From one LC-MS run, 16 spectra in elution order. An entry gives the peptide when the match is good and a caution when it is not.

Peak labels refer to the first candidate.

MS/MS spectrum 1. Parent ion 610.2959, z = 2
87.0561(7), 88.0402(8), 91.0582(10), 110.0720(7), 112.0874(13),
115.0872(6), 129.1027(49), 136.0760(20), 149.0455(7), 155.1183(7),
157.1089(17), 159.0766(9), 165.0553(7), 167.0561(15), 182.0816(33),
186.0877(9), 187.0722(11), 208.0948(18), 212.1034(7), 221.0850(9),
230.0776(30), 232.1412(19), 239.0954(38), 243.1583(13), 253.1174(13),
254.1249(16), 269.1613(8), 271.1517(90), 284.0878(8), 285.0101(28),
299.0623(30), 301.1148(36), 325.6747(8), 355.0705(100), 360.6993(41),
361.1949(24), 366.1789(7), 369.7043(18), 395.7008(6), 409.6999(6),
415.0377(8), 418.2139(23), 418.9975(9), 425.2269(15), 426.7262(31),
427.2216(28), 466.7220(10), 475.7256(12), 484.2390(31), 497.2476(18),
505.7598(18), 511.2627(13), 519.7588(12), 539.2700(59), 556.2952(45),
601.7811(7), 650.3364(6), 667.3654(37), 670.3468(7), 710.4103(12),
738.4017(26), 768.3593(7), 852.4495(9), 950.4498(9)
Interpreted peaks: 182.0816 y1 | 253.1174 y2 | 271.1517 b2 | 425.2269 b4 | 539.2700 b5 | 667.3654 b6 | 738.4017 b7 | 369.7043 b7++ | 852.4495 b8 | 426.7262 b8++ | 484.2390 b9++ | 519.7588 b10++ | 254.1249 b2-NH3 | 650.3364 b6-NH3 | 325.6747 b6-NH3++ | 360.6993 b7-H2O++ | 361.1949 b7-NH3++ | 418.2139 b8-NH3++ | 950.4498 b9-NH3 | 475.7256 b9-NH3++ | 243.1583 a2 | 710.4103 a7 | 601.7811 prec-NH3++ | 159.0766 internal DA-CO | 186.0877 internal AN | 187.0722 internal DA | 212.1034 internal NP | 230.0776 internal ND | 301.1148 internal AND | 87.0561 imm N | 88.0402 imm D | 112.0874 imm R-NH3 | 136.0760 imm Y
First choice: RNPGNKANDAY (prob. 99%)
Mass error: +2.5 ppm
Cleavages seen: 8 of 10
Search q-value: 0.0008
From protein: Alginate export domain-containing protein (NITMOv2_4425, A0A0K2GIM6)

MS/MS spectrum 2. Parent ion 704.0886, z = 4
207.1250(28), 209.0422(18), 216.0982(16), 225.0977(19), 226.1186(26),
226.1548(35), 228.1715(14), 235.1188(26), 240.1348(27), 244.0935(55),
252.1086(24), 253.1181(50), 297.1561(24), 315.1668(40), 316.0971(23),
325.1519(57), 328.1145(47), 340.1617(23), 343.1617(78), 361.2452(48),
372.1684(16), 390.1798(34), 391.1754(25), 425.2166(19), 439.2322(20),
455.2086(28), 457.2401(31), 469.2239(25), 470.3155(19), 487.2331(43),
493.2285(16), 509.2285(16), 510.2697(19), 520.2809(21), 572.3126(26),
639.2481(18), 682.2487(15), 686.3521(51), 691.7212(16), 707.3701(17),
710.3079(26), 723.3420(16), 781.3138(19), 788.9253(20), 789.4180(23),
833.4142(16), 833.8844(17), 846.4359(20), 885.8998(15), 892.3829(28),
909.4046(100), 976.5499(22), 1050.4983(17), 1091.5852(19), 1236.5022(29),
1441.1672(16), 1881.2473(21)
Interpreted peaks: 253.1181 y2 | 390.1798 y3 | 487.2331 y4 | 788.9253 y14++ | 846.4359 y15++ | 228.1715 b2 | 723.3420 b6 | 909.4046 b8 | 455.2086 b8++ | 1236.5022 b11 | 372.1684 y3-H2O | 469.2239 y4-H2O | 833.4142 y7-H2O | 892.3829 b8-NH3 | 297.1561 internal KEG-H2O | 315.1668 internal KEG | 325.1519 internal VEN-H2O | 328.1145 internal DPD | 343.1617 internal VEN
First choice: KVENHDADPDDPKSKEGVLHNPHSF with an M+1 precursor (prob. 90%)
Cleavages seen: 8 of 24
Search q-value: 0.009
From protein: Rhamnogalacturonan lyase domain-containing protein (NITMOv2_3655, A0A0K2GHF5)

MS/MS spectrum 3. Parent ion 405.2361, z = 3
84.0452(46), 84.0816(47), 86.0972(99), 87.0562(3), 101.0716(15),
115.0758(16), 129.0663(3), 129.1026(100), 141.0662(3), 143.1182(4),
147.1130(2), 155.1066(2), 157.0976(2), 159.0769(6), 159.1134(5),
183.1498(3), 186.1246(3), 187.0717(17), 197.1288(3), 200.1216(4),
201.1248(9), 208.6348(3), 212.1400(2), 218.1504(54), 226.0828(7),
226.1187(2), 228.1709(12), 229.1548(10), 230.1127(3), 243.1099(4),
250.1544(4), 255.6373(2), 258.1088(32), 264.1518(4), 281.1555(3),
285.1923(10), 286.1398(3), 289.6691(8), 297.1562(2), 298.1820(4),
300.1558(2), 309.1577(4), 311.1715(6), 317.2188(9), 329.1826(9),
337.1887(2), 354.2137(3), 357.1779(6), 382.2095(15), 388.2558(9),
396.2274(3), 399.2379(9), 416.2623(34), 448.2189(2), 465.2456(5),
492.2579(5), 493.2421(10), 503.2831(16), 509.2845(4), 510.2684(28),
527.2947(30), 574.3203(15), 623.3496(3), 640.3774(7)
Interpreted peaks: 218.1504 y2 | 317.2188 y3 | 159.1134 y3++ | 388.2558 y4 | 503.2831 y5 | 574.3203 y6 | 186.1246 b2 | 285.1923 b3 | 399.2379 b4 | 200.1216 b4++ | 527.2947 b5 | 264.1518 b5++ | 640.3774 b6 | 201.1248 y2-NH3 | 382.2095 b4-NH3 | 509.2845 b5-H2O | 510.2684 b5-NH3 | 255.6373 b5-NH3++ | 623.3496 b6-NH3 | 129.1026 internal GV-CO | 157.0976 internal GV | 159.0769 internal AD-CO | 187.0717 internal AD | 228.1709 internal VK | 243.1099 internal NQ | 258.1088 internal ADA | 286.1398 internal DAV | 300.1558 internal LAD | 357.1779 internal ADAV | 84.0452 imm Q-NH3 | 84.0816 imm K-NH3 | 86.0972 imm L/I | 87.0562 imm N | 101.0716 imm Q
First choice: KGVNQLADAVKA (prob. 99%)
Mass error: +3.2 ppm
Cleavages seen: 9 of 11
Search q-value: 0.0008
From protein: Chaperonin GroEL (groEL, A0A0K2G9S5)

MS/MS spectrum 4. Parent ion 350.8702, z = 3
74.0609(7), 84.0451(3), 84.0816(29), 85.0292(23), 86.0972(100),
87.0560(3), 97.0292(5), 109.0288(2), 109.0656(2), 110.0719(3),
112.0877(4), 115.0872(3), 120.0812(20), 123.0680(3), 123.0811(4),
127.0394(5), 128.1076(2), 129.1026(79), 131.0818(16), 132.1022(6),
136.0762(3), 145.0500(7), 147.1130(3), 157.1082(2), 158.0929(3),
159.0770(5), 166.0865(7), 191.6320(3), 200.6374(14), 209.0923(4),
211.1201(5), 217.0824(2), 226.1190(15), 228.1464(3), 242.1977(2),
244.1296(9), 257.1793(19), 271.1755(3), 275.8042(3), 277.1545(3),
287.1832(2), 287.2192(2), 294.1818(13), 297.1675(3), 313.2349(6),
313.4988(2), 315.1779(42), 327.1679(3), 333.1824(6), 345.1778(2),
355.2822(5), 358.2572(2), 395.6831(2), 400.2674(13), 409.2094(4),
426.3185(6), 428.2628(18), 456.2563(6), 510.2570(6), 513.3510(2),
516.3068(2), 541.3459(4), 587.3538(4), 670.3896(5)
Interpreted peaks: 166.0865 y1 | 294.1818 y2 | 409.2094 y3 | 510.2570 y4 | 159.0770 b2 | 315.1779 b3 | 158.0929 b3++ | 428.2628 b4 | 541.3459 b5 | 271.1755 b5++ | 277.1545 y2-NH3 | 297.1675 b3-H2O | 131.0818 a2 | 287.1832 a3 | 400.2674 a4 | 513.3510 a5 | 217.0824 internal TD | 228.1464 internal AR | 244.1296 internal DK | 327.1679 internal TDK-H2O | 345.1778 internal TDK | 74.0609 imm T | 84.0816 imm K-NH3 | 86.0972 imm L/I | 112.0877 imm R-NH3 | 120.0812 imm F
First choice: SARIITDKF (prob. 99%)
Mass error: +1.7 ppm
Cleavages seen: 7 of 8
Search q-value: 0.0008

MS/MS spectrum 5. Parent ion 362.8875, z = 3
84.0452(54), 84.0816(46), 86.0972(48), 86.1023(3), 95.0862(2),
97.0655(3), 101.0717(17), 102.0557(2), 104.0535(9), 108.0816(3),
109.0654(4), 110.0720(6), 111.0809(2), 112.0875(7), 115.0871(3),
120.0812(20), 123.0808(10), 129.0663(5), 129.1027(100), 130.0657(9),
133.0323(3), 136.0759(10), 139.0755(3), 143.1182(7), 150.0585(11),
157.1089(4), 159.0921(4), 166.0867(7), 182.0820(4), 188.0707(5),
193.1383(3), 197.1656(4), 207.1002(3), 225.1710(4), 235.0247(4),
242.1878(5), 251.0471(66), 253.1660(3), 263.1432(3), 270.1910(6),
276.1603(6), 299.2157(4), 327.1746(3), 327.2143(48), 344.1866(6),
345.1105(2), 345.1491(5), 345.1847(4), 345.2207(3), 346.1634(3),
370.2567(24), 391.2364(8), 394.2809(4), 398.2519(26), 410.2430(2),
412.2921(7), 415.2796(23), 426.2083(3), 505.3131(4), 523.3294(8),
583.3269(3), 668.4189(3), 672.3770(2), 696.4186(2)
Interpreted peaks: 150.0585 y1 | 263.1432 y2 | 391.2364 y3 | 270.1910 b2 | 327.2143 b3 | 398.2519 b4 | 583.3269 b6 | 696.4186 b7 | 672.3770 y6-NH3 | 253.1660 b2-NH3 | 299.2157 a3 | 370.2567 a4 | 668.4189 a7 | 412.2921 internal GIKI | 84.0452 imm Q-NH3 | 84.0816 imm K-NH3 | 86.0972 imm L/I | 101.0717 imm Q | 104.0535 imm M | 112.0875 imm R-NH3
First choice: RLGAQGIKIM (prob. 99%)
Mass error: +2.5 ppm
Cleavages seen: 7 of 9
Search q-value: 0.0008
From protein: Small ribosomal subunit protein uS3 (rpsC, A0A0K2G9M2)

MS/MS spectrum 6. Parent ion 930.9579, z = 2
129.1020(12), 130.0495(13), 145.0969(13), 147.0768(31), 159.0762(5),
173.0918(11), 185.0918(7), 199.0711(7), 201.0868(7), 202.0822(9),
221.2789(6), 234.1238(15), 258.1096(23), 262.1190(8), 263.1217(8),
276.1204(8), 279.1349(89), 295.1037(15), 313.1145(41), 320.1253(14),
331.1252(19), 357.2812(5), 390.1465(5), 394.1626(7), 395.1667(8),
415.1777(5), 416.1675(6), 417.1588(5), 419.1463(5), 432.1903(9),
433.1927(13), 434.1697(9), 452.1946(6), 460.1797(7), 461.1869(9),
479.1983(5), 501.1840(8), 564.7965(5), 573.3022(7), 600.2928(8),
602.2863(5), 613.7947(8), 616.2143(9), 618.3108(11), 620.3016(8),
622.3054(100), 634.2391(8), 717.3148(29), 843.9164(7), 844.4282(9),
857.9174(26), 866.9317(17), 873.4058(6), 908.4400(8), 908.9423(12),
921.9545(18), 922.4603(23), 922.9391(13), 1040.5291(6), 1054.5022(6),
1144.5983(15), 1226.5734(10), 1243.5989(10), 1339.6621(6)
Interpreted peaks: 147.0768 y1 | 276.1204 y2 | 618.3108 y6 | 1144.5983 y11 | 173.0918 b2 | 602.2863 b6 | 717.3148 b7 | 873.4058 b8 | 564.7965 b11++ | 1243.5989 b12 | 622.3054 b12++ | 857.9174 b17++ | 130.0495 y1-NH3 | 258.1096 y2-H2O | 600.2928 y6-H2O | 1040.5291 b10-NH3 | 1226.5734 b12-NH3 | 613.7947 b12-NH3++ | 1339.6621 b13-NH3 | 145.0969 a2 | 921.9545 prec-H2O++ | 159.0762 internal AS | 201.0868 internal AE | 922.4603 prec-H2O++ isotope
First choice: TASGERDRLAADLSAAEQ (prob. 90%)
Mass error: +2.1 ppm
Cleavages seen: 8 of 17
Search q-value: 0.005
From protein: Putative Outer membrane protein, OmpA/MotB family (NITMOv2_0198, A0A0K2G6R5)

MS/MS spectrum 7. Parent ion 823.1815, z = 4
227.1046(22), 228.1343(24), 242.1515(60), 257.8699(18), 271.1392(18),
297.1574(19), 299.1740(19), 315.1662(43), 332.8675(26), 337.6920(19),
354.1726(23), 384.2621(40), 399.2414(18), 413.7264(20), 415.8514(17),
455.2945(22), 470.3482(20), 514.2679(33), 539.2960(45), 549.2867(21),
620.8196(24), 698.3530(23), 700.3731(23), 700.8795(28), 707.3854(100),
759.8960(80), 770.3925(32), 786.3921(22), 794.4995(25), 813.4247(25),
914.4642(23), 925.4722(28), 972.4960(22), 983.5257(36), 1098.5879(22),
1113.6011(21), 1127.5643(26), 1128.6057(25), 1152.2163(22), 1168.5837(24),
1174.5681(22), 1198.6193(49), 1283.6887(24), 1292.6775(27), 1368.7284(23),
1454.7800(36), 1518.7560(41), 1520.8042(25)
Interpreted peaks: 354.1726 y3 | 1292.6775 y11 | 1518.7560 y13 | 759.8960 y13++ | 925.4722 y16++ | 384.2621 b4 | 455.2945 b5 | 1098.5879 b11 | 271.1392 internal AAQ
First choice: AIKAAQDNTGKVLETTEPEPREVISKETAY with an M+1 precursor (prob. 55%)

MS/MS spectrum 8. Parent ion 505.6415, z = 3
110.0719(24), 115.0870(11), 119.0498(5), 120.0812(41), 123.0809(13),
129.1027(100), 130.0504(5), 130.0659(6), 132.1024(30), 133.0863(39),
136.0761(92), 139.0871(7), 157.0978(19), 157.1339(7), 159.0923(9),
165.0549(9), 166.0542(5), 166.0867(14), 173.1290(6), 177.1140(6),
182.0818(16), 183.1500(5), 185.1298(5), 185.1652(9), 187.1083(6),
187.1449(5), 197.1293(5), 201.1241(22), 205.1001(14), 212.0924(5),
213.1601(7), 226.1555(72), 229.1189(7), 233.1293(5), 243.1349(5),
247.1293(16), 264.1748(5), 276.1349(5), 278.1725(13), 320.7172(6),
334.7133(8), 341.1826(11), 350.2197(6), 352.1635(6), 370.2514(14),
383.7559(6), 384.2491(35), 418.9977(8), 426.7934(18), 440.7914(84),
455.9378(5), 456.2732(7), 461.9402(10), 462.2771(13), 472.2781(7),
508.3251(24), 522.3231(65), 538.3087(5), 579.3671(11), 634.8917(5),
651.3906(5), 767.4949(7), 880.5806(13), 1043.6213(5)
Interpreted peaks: 132.1024 y1 | 247.1293 y2 | 472.2781 y4 | 278.1725 b4++ | 334.7133 b5++ | 767.4949 b6 | 384.2491 b6++ | 880.5806 b7 | 440.7914 b7++ | 522.3231 b8++ | 634.8917 b10++ | 229.1189 y2-H2O | 538.3087 b4-NH3 | 651.3906 b5-NH3 | 341.1826 internal PKD | 136.0761 imm Y
First choice: RRIEIVLYPKDL (prob. 99%)
Mass error: +3.0 ppm
Cleavages seen: 7 of 11
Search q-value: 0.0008

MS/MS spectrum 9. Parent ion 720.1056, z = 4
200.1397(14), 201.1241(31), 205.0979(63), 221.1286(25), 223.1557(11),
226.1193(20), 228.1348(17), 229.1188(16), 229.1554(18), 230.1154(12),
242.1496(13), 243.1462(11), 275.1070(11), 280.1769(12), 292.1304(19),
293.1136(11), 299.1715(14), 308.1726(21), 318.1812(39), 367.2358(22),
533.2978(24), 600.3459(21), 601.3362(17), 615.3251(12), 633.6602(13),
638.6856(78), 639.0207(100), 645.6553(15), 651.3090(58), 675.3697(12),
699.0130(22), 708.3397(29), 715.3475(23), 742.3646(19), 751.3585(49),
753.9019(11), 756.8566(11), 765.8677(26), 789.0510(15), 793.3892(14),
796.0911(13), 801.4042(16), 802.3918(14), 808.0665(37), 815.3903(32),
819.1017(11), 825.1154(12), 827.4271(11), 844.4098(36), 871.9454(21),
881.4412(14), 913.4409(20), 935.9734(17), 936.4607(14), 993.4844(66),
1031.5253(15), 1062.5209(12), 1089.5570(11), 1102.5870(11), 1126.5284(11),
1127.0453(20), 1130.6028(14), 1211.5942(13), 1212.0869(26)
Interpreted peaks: 205.0979 y1 | 318.1812 y2 | 229.1188 b2 | 651.3090 b11++ | 715.3475 b12++ | 765.8677 b13++ | 815.3903 b14++ | 871.9454 b15++ | 935.9734 b16++ | 993.4844 b17++ | 708.3397 b18+++ | 1126.5284 b19++ | 751.3585 b19+++ | 789.0510 b20+++ | 1211.5942 b21++ | 808.0665 b21+++ | 756.8566 b13-H2O++ | 201.1241 a2 | 308.1726 internal IGH | 1212.0869 b21++ isotope
First choice: DLAERERQTSDQTVLQDHEIGHIW with an M+1 precursor (prob. 99%)
Cleavages seen: 14 of 23
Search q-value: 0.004
From protein: Uncharacterized protein (NITMOv2_2530, A0A0K2GDC5)

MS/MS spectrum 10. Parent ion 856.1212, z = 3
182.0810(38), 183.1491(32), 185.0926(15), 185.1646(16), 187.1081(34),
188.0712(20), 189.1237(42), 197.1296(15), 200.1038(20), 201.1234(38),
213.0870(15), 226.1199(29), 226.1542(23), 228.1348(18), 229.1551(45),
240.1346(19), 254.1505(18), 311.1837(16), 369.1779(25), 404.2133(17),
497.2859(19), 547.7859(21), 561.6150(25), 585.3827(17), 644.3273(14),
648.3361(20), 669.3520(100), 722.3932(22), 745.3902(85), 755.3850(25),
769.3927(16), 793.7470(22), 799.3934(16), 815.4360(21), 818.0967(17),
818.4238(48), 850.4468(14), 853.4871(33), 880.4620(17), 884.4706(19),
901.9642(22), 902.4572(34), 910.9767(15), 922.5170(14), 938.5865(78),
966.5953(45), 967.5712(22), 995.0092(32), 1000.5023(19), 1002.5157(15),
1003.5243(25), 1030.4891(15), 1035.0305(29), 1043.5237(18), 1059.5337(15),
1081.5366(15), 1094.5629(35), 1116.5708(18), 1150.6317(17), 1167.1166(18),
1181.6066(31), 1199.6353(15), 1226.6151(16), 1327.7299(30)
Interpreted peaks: 189.1237 y2 | 1035.0305 y18++ | 793.7470 y21+++ | 187.1081 b2 | 497.2859 b5 | 1094.5629 b10 | 547.7859 b10++ | 1003.5243 b17++ | 1181.6066 y21-NH3++ | 722.3932 b13-NH3++ | 815.4360 b14-NH3++ | 995.0092 b17-NH3++
First choice: SVPGRPENTRLPRWPFDQATAGL with an M+1 precursor (prob. 60%)

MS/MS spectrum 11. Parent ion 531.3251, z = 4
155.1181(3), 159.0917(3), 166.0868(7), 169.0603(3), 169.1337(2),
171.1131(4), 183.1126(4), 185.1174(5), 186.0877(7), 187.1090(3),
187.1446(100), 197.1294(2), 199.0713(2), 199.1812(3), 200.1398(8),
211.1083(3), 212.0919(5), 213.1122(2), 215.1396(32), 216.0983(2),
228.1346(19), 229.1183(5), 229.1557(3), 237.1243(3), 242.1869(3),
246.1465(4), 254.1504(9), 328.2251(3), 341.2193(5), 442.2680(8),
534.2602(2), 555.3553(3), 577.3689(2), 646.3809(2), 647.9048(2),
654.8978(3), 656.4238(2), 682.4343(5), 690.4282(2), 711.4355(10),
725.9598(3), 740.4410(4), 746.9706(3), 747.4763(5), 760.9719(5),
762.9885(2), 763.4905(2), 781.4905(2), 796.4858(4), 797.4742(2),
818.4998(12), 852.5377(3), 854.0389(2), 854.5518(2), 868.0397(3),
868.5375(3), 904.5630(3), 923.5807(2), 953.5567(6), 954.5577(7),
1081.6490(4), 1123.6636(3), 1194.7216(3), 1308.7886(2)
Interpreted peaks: 246.1465 y2 | 215.1396 b2 | 328.2251 b3 | 442.2680 b4 | 555.3553 b5 | 954.5577 b9 | 725.9598 b13++ | 818.4998 b15++ | 868.0397 b16++ | 228.1346 y2-H2O | 229.1183 y2-NH3 | 197.1294 b2-H2O | 187.1446 a2 | 171.1131 internal VA | 186.0877 internal GQ | 242.1869 internal IK | 341.2193 internal IIN | 868.5375 b16++ isotope
First choice: TIINIKGVDKRLVGQVAANL (prob. 90%)
Mass error: +3.7 ppm
Cleavages seen: 9 of 19
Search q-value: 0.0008
From protein: Large ribosomal subunit protein uL6 (rplF, A0A0K2G9V7)

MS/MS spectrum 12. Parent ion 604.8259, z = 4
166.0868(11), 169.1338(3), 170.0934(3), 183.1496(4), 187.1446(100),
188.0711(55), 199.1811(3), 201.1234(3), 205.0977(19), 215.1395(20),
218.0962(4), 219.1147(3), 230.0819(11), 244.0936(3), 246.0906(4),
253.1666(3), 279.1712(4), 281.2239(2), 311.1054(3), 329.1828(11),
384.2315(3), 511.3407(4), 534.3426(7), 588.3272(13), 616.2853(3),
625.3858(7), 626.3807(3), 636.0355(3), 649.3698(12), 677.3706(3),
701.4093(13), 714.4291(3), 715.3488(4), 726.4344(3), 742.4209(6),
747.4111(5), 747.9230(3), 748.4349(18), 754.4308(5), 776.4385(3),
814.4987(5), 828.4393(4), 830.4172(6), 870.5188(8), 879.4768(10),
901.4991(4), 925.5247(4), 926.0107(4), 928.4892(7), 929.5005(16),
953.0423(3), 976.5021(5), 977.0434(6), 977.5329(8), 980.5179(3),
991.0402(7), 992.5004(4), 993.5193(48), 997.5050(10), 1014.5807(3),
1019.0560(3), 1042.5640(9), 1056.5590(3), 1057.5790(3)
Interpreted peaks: 205.0977 y1 | 742.4209 b7 | 870.5188 b8 | 925.5247 b17++ | 991.0402 b18++ | 1056.5590 b19++ | 928.4892 y16-H2O++ | 714.4291 a7
First choice: SGRIQSLKPEQIERLGGMMVW with an M+1 precursor (prob. 90%)
Cleavages seen: 6 of 20

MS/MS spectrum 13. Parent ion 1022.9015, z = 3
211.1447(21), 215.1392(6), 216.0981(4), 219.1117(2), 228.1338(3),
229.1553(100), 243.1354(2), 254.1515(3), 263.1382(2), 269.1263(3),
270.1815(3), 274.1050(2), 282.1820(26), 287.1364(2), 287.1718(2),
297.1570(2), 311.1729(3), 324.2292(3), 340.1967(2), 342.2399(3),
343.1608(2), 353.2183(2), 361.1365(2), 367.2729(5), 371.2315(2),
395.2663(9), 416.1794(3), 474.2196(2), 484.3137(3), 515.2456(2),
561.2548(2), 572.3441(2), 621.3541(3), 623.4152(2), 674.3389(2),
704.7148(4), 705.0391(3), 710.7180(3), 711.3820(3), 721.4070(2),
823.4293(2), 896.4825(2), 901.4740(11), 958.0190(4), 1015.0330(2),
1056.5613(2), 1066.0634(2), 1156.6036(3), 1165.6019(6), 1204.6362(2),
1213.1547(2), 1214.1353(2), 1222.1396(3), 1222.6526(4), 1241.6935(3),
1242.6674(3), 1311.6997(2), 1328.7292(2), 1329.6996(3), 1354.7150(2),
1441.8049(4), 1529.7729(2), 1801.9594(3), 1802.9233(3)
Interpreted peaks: 229.1553 y2 | 342.2399 y3 | 623.4152 y6 | 572.3441 b6 | 1241.6935 b13 | 621.3541 b13++ | 1328.7292 b14 | 1441.8049 b15 | 721.4070 b15++ | 1801.9594 b19 | 901.4740 b19++ | 958.0190 b20++ | 1015.0330 b21++ | 1165.6019 b24++ | 1222.1396 b25++ | 211.1447 y2-H2O | 324.2292 y3-H2O | 395.2663 y4-H2O | 1311.6997 b14-NH3 | 1056.5613 b22-H2O++ | 1156.6036 b24-H2O++ | 1213.1547 b25-H2O++ | 215.1392 internal IT | 216.0981 internal NT | 228.1338 internal IN | 243.1354 internal EL | 269.1263 internal NTA-H2O | 274.1050 internal SAD | 282.1820 internal PIA | 287.1364 internal NTA | 287.1718 internal TGK | 343.1608 internal DIN | 361.1365 internal SSAD | 416.1794 internal NTAE
First choice: AITGKTAGRNASISISSADINTAELPIALPL with an M+1 precursor (prob. 90%)
Cleavages seen: 11 of 30
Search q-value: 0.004
From protein: AsmA domain-containing protein (NITMOv2_0201, A0A0K2G6P0)

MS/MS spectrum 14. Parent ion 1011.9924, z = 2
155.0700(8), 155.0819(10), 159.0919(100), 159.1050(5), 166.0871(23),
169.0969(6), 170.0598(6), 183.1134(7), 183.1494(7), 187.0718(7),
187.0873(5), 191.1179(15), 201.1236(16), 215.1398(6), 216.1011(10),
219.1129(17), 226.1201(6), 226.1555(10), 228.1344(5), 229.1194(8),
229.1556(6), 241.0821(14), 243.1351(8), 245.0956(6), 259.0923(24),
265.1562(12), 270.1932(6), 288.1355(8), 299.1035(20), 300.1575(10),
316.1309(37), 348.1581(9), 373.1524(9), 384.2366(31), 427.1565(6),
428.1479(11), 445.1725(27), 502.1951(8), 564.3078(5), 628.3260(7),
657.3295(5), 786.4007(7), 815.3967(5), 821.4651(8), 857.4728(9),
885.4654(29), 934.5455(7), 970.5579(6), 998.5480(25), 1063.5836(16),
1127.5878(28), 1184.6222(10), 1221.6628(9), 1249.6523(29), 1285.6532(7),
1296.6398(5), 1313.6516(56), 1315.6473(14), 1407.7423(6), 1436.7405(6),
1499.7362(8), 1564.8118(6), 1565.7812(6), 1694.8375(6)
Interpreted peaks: 166.0871 y1 | 265.1562 y2 | 270.1932 b2 | 384.2366 b3 | 628.3260 b5 | 786.4007 b7 | 885.4654 b8 | 998.5480 b9 | 1127.5878 b10 | 1184.6222 b11 | 1313.6516 b12 | 657.3295 b12++ | 1499.7362 b13 | 821.4651 b8-CH4SO | 934.5455 b9-CH4SO | 1249.6523 b12-CH4SO | 1296.6398 b12-NH3 | 857.4728 a8 | 970.5579 a9 | 1285.6532 a12 | 183.1134 internal TV-H2O | 187.0718 internal EG | 201.1236 internal TV | 215.1398 internal LE-CO | 228.1344 internal LN | 229.1194 internal EV | 241.0821 internal EE-H2O | 243.1351 internal LE | 245.0956 internal PM[Oxidation] | 259.0923 internal EE | 288.1355 internal EW-CO | 300.1575 internal LEG | 316.1309 internal EW | 373.1524 internal GEW | 445.1725 internal EWE | 502.1951 internal EGEW | 159.0919 imm W
First choice: RLNPM[Oxidation]GTVLEGEWEEVF with an M+1 precursor (prob. 99%)
Cleavages seen: 12 of 16
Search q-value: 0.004
From protein: Thiamine-binding protein domain-containing protein (NITMOv2_1746, A0A0K2GB19)

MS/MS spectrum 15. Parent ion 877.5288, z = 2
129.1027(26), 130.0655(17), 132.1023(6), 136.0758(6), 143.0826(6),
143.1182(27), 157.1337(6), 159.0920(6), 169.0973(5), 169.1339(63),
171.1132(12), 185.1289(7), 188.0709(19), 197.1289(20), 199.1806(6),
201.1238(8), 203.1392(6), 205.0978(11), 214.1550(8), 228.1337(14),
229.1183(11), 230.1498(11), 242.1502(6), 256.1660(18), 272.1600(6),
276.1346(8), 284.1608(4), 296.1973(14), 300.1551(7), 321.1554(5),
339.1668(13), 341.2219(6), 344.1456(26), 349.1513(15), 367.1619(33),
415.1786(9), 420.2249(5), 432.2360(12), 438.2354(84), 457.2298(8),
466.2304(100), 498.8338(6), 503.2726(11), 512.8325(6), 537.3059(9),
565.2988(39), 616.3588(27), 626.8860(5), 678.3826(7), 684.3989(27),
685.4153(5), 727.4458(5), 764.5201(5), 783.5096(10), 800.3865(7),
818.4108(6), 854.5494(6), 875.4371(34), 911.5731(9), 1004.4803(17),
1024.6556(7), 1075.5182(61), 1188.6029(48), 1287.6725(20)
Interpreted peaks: 132.1023 y1 | 203.1392 y2 | 171.1132 b2 | 272.1600 b3 | 783.5096 b8 | 911.5731 b9 | 1024.6556 b10 | 512.8325 b10++ | 626.8860 b12++ | 684.3989 b13++ | 185.1289 y2-H2O | 256.1660 y3-H2O | 143.1182 a2
First choice: GITKKGVVQILDDLAAL (prob. 90%)
Mass error: +4.6 ppm
Cleavages seen: 9 of 16
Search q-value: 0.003
From protein: Viral histone-like protein (hupB, A0A0K2GIF8)

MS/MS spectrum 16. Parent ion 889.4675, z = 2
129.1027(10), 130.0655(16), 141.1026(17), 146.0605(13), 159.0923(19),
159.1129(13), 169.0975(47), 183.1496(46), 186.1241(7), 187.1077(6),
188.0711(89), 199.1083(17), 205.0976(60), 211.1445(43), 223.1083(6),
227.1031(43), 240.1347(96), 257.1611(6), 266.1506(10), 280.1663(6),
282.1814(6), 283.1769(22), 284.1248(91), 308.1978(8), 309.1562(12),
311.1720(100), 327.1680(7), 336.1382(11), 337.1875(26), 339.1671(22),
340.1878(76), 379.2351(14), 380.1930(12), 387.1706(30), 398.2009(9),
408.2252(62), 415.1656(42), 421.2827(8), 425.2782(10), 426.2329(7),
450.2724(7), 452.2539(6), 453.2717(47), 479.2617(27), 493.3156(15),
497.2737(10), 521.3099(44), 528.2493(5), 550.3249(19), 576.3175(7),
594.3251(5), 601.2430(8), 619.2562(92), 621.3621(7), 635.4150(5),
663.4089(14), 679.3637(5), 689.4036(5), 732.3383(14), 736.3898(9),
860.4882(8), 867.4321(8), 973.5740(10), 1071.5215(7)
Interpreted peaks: 205.0976 y1 | 336.1382 y2 | 619.2562 y5 | 732.3383 y6 | 1071.5215 y9 | 187.1077 b2 | 426.2329 b5 | 497.2737 b6 | 594.3251 b7 | 601.2430 y5-H2O | 169.0975 b2-H2O | 266.1506 b3-H2O | 337.1875 b4-H2O | 408.2252 b5-H2O | 479.2617 b6-H2O | 576.3175 b7-H2O | 689.4036 b8-H2O | 159.1129 a2 | 240.1347 internal PAA | 282.1814 internal API | 284.1248 internal PEG | 308.1978 internal PIP | 311.1720 internal PAAA | 340.1878 internal PIE | 379.2351 internal APIP | 415.1656 internal PEGM | 421.2827 internal PIPI | 453.2717 internal IPIE | 521.3099 internal PAAAPI | 550.3249 internal PIPIE | 663.4089 internal PIPIEL | 679.3637 internal PIELPE | 159.0923 imm W
First choice: SVPAAAPIPIELPEGMW (prob. 99%)
Mass error: +4.7 ppm
Cleavages seen: 9 of 16
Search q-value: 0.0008
From protein: DUF2934 domain-containing protein (NITMOv2_3827, A0A0K2GGZ9)

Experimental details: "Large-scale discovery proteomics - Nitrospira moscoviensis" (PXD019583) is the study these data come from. Sample organism: Nitrospira moscoviensis. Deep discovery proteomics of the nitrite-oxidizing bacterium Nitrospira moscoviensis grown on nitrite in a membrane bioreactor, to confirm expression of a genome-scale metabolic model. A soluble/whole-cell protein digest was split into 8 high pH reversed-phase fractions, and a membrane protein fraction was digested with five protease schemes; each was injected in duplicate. Recorded for this sample: strain: M-1; genome: NZ_CP011801.1; material: cells; medium: NOB mineral salts medium with nitrite; setting: membrane bioreactor, steady state; extract: membrane protein fraction (DDM solubilised). Peptides were produced with chymotrypsin as the protease. The instrument used was Q Exactive.